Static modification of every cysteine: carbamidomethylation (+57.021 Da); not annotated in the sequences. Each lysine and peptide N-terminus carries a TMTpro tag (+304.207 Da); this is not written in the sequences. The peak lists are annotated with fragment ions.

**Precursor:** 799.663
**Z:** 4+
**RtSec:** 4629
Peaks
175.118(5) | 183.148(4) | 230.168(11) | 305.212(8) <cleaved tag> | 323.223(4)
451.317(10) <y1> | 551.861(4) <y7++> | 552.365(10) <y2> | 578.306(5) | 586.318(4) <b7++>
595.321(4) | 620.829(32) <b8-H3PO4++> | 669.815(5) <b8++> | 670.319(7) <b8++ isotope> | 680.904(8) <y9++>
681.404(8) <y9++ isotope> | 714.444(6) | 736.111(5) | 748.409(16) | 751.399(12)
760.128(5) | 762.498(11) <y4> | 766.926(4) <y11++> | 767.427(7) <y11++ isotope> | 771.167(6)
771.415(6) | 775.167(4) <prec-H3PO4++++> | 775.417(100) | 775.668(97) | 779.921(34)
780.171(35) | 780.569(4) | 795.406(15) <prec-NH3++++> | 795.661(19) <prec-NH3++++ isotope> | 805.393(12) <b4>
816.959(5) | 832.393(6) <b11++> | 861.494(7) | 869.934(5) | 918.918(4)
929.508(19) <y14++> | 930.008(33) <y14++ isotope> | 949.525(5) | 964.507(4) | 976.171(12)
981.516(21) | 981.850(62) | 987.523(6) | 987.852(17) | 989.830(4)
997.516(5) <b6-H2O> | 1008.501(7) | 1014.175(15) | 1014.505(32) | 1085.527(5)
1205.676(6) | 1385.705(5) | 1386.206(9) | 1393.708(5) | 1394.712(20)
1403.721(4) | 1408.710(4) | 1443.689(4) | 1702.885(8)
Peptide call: ENQEPLRS[Phospho]PEVGDEEALRPLTK
Reliability: 90%
Close rivals: none found
Calculated monoisotopic mass: 3194.6470 Da
Intensity explained: 27%
Cleavages seen: 9 of 21
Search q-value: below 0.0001
Source protein: Nestin (NES, P48681)
Location: 673-694
Observed mass: 3194.623 Da
Order not fixed by the main ion series: E1-E4, P5-R7, P9-V11, G12-D13, A16-R18, P19-L20

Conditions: Species listed for the study: Homo sapiens and Bos taurus. Recorded for this sample: strain: Expi293; material: cell line tryptic peptides; treatment: pooled quench conditions; extract: phosphopeptide enriched (Zr IMAC); pooled channels: Tris, hydroxylamine, methylamine quench. The digesting enzyme was trypsin. Fragmentation by HCD; spectra measured on Orbitrap Ascend.